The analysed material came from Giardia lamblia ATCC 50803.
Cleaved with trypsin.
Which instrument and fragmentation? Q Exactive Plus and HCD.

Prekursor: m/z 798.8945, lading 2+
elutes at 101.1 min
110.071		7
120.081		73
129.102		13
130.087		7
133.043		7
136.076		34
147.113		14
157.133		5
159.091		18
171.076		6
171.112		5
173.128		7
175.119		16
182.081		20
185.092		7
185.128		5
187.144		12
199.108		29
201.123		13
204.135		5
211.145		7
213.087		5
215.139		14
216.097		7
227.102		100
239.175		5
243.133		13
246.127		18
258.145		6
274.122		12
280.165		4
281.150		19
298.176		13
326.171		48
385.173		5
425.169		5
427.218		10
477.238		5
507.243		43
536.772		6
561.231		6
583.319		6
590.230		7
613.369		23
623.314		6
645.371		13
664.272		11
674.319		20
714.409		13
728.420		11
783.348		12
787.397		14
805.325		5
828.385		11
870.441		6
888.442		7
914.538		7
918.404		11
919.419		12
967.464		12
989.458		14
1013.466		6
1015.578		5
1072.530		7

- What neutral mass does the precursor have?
  1595.774 Da; that is (m/z − 1.00728) times 2.

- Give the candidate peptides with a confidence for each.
  * C(+57.02)LTDALLTTTPEVY | high

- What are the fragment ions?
  133.043 a1
136.076 imm Y
182.081 y1
246.127 a2
274.122 b2
281.150 y2
326.171 int. PEV
427.218 int. TPEV
507.243 y4
561.231 b5
674.319 b6
787.397 b7
870.441 b8-H2O
888.442 b8
1072.530 b10-H2O

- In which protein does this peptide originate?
  Alpha-7.1 giardin (GL50803_00103373, E2RTP6, Giardia intestinalis), residues 185 to 198.